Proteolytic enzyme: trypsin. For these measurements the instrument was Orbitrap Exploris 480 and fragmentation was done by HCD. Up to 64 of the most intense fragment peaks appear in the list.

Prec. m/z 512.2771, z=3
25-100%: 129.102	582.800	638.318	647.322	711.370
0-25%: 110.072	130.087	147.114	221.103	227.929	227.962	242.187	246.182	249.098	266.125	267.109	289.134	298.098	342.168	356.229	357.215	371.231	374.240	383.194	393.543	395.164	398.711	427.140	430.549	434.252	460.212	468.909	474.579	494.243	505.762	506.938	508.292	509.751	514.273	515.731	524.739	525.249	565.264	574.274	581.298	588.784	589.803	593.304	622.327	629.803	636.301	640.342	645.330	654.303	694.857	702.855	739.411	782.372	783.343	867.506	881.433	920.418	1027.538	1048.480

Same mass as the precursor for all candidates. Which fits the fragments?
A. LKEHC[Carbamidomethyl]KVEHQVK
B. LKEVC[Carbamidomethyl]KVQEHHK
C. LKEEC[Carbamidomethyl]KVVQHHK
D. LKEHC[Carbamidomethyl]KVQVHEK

A; LKEHC[Carbamidomethyl]KVEHQVK. The counts of b and y ions that match are 19 for A, 7 for B, 7 for C and 15 for D.

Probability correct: 0.99
Peak labels:
129.102: y1-H2O
711.370: y11++
647.322: y10++
638.318: y10-H2O++
582.800: y9++
640.342: y5
739.411: y6
1027.538: y8
267.109: internal-EH
147.114: y1
645.330: b10++
130.087: y1-NH3
246.182: y2
867.506: y7
110.072: immonium H
581.298: b9++
514.273: y8++
249.098: internal-EH-H2O
694.857: b11++
356.229: y3-H2O
357.215: y3-NH3
371.231: b3
398.711: b6++
427.140: internal-EHC[Carbamidomethyl]
374.240: y3
434.252: y7++
702.855: y11-NH3++
266.125: internal-HQ
298.098: internal-HC[Carbamidomethyl]
622.327: y5-H2O
242.187: b2
289.134: internal-C[Carbamidomethyl]K
508.292: b4
505.762: y8-NH3++